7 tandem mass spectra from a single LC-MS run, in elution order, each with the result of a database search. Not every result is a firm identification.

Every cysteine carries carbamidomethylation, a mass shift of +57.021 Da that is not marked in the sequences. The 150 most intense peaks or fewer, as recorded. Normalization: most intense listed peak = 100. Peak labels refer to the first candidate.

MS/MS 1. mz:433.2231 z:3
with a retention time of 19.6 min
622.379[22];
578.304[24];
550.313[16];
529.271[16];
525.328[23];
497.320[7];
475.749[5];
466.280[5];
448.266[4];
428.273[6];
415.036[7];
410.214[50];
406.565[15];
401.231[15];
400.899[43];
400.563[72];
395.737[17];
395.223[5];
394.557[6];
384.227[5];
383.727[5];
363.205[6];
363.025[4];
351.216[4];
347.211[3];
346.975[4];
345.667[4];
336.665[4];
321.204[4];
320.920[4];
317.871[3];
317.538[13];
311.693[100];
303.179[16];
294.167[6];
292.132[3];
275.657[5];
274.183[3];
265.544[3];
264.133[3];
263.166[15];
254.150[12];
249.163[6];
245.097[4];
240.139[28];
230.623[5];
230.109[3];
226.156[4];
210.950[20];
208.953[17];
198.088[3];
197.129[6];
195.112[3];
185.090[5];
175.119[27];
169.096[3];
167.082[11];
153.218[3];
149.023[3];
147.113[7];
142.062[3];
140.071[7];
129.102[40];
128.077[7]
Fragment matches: [(175.119, "y1"), (428.273, "y3"), (525.328, "y4"), (263.166, "y4^2+"), (622.379, "y5"), (311.693, "y5^2+"), (347.211, "y6^2+"), (395.737, "y7^2+"), (303.179, "y5-NH3^2+"), (410.214, "b4-H3PO4"), (578.304, "b6-H3PO4"), (400.563, "precursor-H3PO4^3+"), (167.082, "int. SP-H2O"), (169.096, "int. PA"), (185.090, "int. SP"), (195.112, "int. PP"), (351.216, "int. PPR"), (363.205, "int. PAPP"), (448.266, "int. PPPR"), (400.899, "precursor-H3PO4^3+ isotope"), (401.231, "precursor-H3PO4^3+ 2nd isotope")]
Candidate peptides: {"RSPS(ph)PAPPPRR": 0.85, "RS(ph)PSPAPPPRR": 0.10}

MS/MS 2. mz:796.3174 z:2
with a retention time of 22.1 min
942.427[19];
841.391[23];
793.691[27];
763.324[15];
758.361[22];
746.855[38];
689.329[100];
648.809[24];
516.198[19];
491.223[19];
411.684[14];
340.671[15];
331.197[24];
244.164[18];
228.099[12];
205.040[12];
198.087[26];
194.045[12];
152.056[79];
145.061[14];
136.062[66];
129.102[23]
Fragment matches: [(244.164, "y2"), (331.197, "y3"), (491.223, "y4"), (689.329, "y6"), (145.061, "b2"), (129.102, "y1-H2O"), (758.361, "y7-H3PO4"), (198.087, "b3-H2O"), (516.198, "b7-H2O")]
Candidate peptides: {"GSASSGSTTS(ph)PTCSPK": 0.70, "GSASSGS(ph)TTSPTCSPK": 0.05}

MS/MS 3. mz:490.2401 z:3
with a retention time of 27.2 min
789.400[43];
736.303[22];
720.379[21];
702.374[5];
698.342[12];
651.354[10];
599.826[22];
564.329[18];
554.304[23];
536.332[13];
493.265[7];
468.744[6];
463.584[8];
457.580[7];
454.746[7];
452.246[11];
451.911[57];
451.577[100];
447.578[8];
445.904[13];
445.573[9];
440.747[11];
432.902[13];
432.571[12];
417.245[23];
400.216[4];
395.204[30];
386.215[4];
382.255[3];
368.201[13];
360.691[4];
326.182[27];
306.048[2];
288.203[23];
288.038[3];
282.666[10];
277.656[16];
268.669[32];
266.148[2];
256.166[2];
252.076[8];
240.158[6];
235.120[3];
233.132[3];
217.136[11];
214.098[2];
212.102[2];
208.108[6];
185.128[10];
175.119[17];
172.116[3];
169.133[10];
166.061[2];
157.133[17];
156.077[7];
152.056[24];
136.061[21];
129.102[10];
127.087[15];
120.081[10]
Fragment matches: [(175.119, "y1"), (288.203, "y2"), (417.245, "y3"), (554.304, "y4"), (277.656, "y4^2+"), (212.102, "b3"), (368.201, "b4"), (233.132, "b5^2+"), (564.329, "b6"), (282.666, "b6^2+"), (651.354, "b7"), (326.182, "b7^2+"), (400.216, "y3-NH3"), (720.379, "b8-H3PO4"), (360.691, "b8-H3PO4^2+"), (127.087, "a2"), (536.332, "a6"), (457.580, "precursor-H3PO4^3+")]
Candidate peptides: {"GPGRPVSS(ph)PHELR": 0.65, "GPGRPVS(ph)SPHELR": 0.35}

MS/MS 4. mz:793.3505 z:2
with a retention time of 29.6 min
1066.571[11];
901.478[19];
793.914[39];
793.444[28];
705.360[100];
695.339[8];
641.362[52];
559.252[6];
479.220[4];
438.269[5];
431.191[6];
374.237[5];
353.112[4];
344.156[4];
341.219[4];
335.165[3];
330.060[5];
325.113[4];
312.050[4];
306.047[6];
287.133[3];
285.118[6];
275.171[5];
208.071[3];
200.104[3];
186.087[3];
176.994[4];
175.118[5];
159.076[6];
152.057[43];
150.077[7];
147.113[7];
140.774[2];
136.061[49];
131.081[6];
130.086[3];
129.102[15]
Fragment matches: [(147.113, "y1"), (275.171, "y2"), (374.237, "y3"), (705.360, "y6"), (901.478, "y8"), (159.076, "b2"), (287.133, "b3"), (344.156, "b4"), (431.191, "b5"), (129.102, "y1-H2O"), (130.086, "y1-NH3"), (641.362, "y6-CH4SO"), (131.081, "a2"), (559.252, "int. PSM(ox)VQ")]
Candidate peptides: {"SAQGSSS(ph)PVPSM(ox)VQK": 0.65, "SAQGSS(ph)SPVPSM(ox)VQK": 0.30}

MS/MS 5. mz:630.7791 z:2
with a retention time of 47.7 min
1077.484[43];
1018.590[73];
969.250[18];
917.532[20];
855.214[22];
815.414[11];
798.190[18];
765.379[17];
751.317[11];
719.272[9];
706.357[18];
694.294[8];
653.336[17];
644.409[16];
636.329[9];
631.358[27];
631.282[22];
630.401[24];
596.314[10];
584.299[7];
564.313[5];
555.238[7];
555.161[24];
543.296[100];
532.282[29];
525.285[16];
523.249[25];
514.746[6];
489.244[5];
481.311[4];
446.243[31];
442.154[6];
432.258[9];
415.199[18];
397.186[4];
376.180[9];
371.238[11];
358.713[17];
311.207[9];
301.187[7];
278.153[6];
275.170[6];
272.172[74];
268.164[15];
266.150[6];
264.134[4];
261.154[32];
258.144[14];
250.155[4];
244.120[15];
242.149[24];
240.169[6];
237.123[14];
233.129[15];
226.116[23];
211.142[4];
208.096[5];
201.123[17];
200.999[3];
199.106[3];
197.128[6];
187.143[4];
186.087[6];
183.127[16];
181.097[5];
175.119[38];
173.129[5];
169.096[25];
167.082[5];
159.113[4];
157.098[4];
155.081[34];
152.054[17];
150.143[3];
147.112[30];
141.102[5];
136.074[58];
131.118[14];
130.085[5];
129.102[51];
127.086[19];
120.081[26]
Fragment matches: [(147.112, "y1"), (261.154, "y2"), (376.180, "y3"), (523.249, "y4"), (636.329, "y5"), (765.379, "y6"), (201.123, "b2"), (129.102, "y1-H2O"), (130.085, "y1-NH3"), (173.129, "a2"), (301.187, "a3"), (120.081, "Imm-F")]
Candidate peptides: {"ISQS(ph)ELFDNK": 0.80, "IS(ph)QSELFDNK": 0.10}

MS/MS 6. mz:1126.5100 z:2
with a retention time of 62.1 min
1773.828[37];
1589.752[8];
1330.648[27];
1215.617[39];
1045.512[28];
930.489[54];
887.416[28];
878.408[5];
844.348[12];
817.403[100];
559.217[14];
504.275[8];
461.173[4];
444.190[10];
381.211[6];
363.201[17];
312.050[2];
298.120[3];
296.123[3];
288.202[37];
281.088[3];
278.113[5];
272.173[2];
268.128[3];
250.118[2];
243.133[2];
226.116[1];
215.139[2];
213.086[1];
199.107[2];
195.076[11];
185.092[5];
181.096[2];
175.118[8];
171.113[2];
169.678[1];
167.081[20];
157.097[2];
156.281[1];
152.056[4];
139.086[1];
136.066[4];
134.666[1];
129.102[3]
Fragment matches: [(175.118, "y1"), (288.202, "y2"), (504.275, "y4"), (817.403, "y7"), (930.489, "y8"), (1045.512, "y9"), (1215.617, "y11"), (1330.648, "y12"), (1589.752, "y14"), (1773.828, "y16"), (887.416, "y16^2+"), (281.088, "b2"), (878.408, "y16-H2O^2+"), (381.211, "b4-H3PO4"), (461.173, "b4-H2O"), (157.097, "int. PS-CO"), (167.081, "int. PS-H2O"), (171.113, "int. GL"), (181.096, "int. PT-H2O"), (185.092, "int. PS"), (199.107, "int. PT"), (444.190, "int. PSMQ"), (559.217, "int. PSMQD")]
Candidate peptides: {"LS(ph)PTPSMQDGLDLPSETDLR": 0.98}

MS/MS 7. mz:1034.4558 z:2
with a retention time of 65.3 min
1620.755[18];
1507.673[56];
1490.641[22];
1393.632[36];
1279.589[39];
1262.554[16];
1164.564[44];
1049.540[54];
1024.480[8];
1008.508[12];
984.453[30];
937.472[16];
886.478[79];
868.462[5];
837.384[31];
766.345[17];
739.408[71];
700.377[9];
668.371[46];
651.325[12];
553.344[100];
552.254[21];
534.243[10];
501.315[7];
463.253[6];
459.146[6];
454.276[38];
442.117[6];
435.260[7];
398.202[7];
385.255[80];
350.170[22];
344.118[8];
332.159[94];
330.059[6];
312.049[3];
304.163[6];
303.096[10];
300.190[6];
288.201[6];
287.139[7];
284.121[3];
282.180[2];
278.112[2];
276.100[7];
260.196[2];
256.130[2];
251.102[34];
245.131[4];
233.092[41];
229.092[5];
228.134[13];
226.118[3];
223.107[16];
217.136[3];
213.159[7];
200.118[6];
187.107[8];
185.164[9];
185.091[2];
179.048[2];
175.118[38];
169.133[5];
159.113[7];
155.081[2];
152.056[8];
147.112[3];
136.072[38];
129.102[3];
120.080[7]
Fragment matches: [(175.118, "y1"), (288.201, "y2"), (385.255, "y3"), (552.254, "y4"), (651.325, "y5"), (766.345, "y6"), (837.384, "y7"), (984.453, "y8"), (251.102, "b2"), (350.170, "b3"), (463.253, "b4"), (454.276, "y4-H3PO4"), (534.243, "y4-H2O"), (553.344, "y5-H3PO4"), (668.371, "y6-H3PO4"), (739.408, "y7-H3PO4"), (886.478, "y8-H3PO4"), (1049.540, "y9-H3PO4"), (1164.564, "y10-H3PO4"), (1279.589, "y11-H3PO4"), (1393.632, "y12-H3PO4"), (1507.673, "y13-H3PO4"), (1620.755, "y14-H3PO4"), (233.092, "b2-H2O"), (332.159, "b3-H2O"), (223.107, "a2"), (435.260, "a4"), (159.113, "int. SV-CO"), (185.164, "int. VL-CO"), (187.107, "int. SV"), (213.159, "int. VL"), (228.134, "int. LN"), (229.092, "int. NN"), (282.180, "int. SVL-H2O"), (300.190, "int. SVL"), (344.118, "int. NND"), (459.146, "int. NNDD"), (120.080, "Imm-F")]
Candidate peptides: {"YSVLNNDDYFADVS(ph)PLR": 0.99}

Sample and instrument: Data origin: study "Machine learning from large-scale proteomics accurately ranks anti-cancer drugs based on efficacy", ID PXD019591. The sample under study is from Homo sapiens. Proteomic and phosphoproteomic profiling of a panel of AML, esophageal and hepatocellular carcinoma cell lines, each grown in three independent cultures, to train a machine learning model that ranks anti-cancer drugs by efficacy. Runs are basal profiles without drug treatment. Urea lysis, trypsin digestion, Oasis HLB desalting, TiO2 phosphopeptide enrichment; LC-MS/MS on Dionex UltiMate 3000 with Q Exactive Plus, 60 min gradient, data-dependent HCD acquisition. Experimental condition: material: cancer cell line. Peptides were generated by digestion with trypsin. These spectra were measured on Q Exactive Plus.